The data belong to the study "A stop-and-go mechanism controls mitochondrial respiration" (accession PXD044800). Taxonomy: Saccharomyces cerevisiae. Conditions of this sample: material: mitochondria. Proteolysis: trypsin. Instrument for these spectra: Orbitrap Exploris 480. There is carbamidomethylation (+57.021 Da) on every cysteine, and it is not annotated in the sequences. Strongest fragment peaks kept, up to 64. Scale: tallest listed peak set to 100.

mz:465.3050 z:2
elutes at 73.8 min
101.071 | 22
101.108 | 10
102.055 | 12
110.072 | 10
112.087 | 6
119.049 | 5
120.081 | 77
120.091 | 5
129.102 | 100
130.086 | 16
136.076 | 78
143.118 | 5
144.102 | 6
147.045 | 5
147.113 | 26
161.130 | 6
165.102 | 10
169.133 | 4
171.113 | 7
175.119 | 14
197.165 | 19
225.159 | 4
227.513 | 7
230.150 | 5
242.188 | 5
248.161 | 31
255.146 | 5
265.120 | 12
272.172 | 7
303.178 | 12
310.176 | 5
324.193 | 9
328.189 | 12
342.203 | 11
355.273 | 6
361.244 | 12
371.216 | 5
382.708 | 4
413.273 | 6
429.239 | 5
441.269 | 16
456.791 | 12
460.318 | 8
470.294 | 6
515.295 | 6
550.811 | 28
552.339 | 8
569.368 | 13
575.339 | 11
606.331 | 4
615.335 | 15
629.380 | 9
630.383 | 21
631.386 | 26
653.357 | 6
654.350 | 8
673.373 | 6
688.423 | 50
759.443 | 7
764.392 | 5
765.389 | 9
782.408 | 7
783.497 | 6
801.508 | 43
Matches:
1. KLIDVITK (confidence 0.99)
Modified residues: none
Mass error: -0.3 ppm
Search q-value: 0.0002
From protein: Prohibitin-1 (PHB1, P40961)
Measured neutral mass: 928.595 Da
Termini: one end was not made by the enzyme
Order taken from the database: none
Fragment matches:
101.071 | 22 (n/a)
101.108 | 10 (a1)
102.055 | 12 (n/a)
110.072 | 10 (n/a)
112.087 | 6 (n/a)
119.049 | 5 (n/a)
120.081 | 77 (n/a)
120.091 | 5 (n/a)
129.102 | 100 (y1-H2O)
130.086 | 16 (y1-NH3)
136.076 | 78 (n/a)
143.118 | 5 (n/a)
144.102 | 6 (n/a)
147.045 | 5 (n/a)
147.113 | 26 (y1)
161.130 | 6 (n/a)
165.102 | 10 (n/a)
169.133 | 4 (n/a)
171.113 | 7 (n/a)
175.119 | 14 (n/a)
197.165 | 19 (n/a)
225.159 | 4 (b2-NH3)
227.513 | 7 (n/a)
230.150 | 5 (y2-H2O)
242.188 | 5 (b2)
248.161 | 31 (y2)
255.146 | 5 (n/a)
265.120 | 12 (n/a)
272.172 | 7 (n/a)
303.178 | 12 (n/a)
310.176 | 5 (n/a)
324.193 | 9 (n/a)
328.189 | 12 (internal-IDV)
342.203 | 11 (internal-LID)
355.273 | 6 (b3)
361.244 | 12 (y3)
371.216 | 5 (n/a)
382.708 | 4 (n/a)
413.273 | 6 (n/a)
429.239 | 5 (n/a)
441.269 | 16 (internal-LIDV)
456.791 | 12 (prec-NH3++)
460.318 | 8 (y4)
470.294 | 6 (b4)
515.295 | 6 (n/a)
550.811 | 28 (n/a)
552.339 | 8 (b5-NH3)
569.368 | 13 (b5)
575.339 | 11 (y5)
606.331 | 4 (n/a)
615.335 | 15 (n/a)
629.380 | 9 (n/a)
630.383 | 21 (n/a)
631.386 | 26 (n/a)
653.357 | 6 (n/a)
654.350 | 8 (n/a)
673.373 | 6 (n/a)
688.423 | 50 (y6)
759.443 | 7 (n/a)
764.392 | 5 (n/a)
765.389 | 9 (n/a)
782.408 | 7 (n/a)
783.497 | 6 (b7)
801.508 | 43 (y7)